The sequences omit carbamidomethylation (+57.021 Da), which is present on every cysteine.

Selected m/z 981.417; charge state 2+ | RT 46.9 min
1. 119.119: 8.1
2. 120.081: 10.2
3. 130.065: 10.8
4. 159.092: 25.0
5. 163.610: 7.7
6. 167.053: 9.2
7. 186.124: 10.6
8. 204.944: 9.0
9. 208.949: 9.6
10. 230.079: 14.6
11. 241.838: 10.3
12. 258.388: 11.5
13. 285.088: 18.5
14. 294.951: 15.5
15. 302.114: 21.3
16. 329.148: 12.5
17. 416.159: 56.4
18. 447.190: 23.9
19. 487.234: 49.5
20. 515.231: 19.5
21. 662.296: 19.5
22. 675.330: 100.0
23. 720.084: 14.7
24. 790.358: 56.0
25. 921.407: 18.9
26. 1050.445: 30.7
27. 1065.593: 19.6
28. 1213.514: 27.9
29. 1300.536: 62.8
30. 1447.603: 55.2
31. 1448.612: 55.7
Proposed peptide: WDNVFSYEMDGPEGSTK
Reliability: near certain
Matched intensity: 78%; Protein's organism: Homo sapiens; Residues the ladder does not order: W1-D2, G11-K17
Annotation: 675.330 -> y_7, 790.358 -> y_8, 921.407 -> y_9, 1050.445 -> y_10, 1213.514 -> y_11, 1300.536 -> y_12, 1447.603 -> y_13, 302.114 -> b_2, 416.159 -> b_3, 515.231 -> b_4, 662.296 -> b_5, 487.234 -> a_4, 230.079 -> int(DN), 329.148 -> int(DNV), 120.081 -> imm F, 159.092 -> imm W, 1448.612 -> y_13+i

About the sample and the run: Species sampled: Homo sapiens. Protein cleavage by trypsin. Acquired with HCD fragmentation.